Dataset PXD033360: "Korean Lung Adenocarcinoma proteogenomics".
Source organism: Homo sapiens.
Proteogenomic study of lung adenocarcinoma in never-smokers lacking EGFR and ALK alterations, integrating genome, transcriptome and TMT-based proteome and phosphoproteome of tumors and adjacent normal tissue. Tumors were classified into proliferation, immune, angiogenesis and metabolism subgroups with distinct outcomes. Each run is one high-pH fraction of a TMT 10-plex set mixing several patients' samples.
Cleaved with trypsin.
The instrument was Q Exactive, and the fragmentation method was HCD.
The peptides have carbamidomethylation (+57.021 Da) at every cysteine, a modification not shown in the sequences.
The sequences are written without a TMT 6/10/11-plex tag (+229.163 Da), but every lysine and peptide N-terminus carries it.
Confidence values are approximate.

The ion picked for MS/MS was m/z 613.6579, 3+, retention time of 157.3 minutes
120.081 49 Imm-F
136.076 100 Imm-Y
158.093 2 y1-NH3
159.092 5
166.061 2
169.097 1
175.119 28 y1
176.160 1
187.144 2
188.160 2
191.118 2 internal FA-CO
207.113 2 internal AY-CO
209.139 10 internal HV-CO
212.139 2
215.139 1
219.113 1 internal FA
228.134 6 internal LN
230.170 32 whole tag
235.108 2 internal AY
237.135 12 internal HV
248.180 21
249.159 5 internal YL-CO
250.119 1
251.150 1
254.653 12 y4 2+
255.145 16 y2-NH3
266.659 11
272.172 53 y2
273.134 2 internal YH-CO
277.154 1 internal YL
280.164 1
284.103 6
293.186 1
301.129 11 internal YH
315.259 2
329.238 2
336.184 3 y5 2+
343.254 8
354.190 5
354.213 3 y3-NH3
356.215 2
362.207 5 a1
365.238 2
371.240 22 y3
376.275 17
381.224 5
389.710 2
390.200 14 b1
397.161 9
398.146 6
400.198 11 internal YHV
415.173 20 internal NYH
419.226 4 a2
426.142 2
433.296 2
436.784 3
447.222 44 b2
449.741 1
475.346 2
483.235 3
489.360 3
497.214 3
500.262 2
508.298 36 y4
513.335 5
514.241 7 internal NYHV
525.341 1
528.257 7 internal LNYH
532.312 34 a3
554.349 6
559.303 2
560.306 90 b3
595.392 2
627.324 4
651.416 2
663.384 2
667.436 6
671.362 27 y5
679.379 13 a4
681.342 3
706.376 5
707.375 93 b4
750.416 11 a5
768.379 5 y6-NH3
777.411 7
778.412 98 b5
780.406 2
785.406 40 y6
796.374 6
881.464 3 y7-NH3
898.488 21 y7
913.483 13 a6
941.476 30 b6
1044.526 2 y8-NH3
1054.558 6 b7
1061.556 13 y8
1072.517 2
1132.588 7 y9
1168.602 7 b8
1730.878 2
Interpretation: CGIFAYLNYHVPR - very high, 99%
PTMs: only the fixed ones
Elemental formula: C83[13C]4H128N21[15N]O20S
Precursor error: +1.0 ppm
Matched intensity: 84%
Bonds covered: 12 of 12
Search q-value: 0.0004
Precursor neutral mass: 1837.952 Da